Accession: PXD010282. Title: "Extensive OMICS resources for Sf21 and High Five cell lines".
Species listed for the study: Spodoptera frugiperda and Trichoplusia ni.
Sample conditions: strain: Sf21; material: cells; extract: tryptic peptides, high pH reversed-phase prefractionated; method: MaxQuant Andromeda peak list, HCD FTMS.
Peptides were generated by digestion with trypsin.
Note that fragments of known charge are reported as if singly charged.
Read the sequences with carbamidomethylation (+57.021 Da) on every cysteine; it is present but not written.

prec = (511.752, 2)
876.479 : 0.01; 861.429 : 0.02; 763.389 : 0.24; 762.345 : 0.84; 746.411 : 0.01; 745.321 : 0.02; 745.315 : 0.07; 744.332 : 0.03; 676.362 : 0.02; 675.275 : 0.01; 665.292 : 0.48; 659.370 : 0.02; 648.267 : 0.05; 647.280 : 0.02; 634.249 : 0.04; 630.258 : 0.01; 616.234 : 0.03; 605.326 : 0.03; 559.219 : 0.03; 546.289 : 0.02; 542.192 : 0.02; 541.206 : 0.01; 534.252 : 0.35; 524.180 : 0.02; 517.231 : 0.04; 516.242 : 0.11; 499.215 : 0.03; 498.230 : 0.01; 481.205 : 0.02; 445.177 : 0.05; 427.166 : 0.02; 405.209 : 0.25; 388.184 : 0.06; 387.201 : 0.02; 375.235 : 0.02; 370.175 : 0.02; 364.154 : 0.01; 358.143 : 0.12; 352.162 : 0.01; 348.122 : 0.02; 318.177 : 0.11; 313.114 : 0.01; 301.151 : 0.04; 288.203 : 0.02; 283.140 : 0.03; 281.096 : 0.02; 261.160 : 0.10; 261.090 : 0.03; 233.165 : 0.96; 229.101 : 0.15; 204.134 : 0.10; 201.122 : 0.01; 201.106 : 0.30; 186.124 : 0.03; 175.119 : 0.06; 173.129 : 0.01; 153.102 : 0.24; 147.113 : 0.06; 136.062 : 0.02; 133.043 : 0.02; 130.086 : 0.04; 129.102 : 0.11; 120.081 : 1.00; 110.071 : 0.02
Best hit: FIPMESNGK
Conf.: near certain, 99%
Close rivals: none close
Elemental formula: C45H71N11O14S | Monoisotopic mass: 1021.4903 Da | Explained intensity: 81% | Cleavages seen: 7 of 8 | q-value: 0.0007 | Order not fixed by the main ion series: F1-I2
Peak annotations: 120.081 is F immonium | 129.102 is y1-H2O | 130.086 is y1-NH3 | 147.113 is y1 | 186.124 is y2-H2O | 201.106 is internal PM-CO | 204.134 is y2 | 229.101 is internal PM | 233.165 is a2 | 261.090 is internal ME | 261.160 is b2 | 301.151 is y3-NH3 | 318.177 is y3 | 348.122 is internal MES | 358.143 is internal PME | 387.201 is y4-H2O | 388.184 is y4-NH3 | 405.209 is y4 | 445.177 is internal PMES | 516.242 is y5-H2O | 534.252 is y5 | 559.219 is internal PMESN | 647.280 is y6-H2O | 648.267 is y6-NH3 | 665.292 is y6 | 744.332 is y7-H2O | 745.321 is y7-NH3 | 762.345 is y7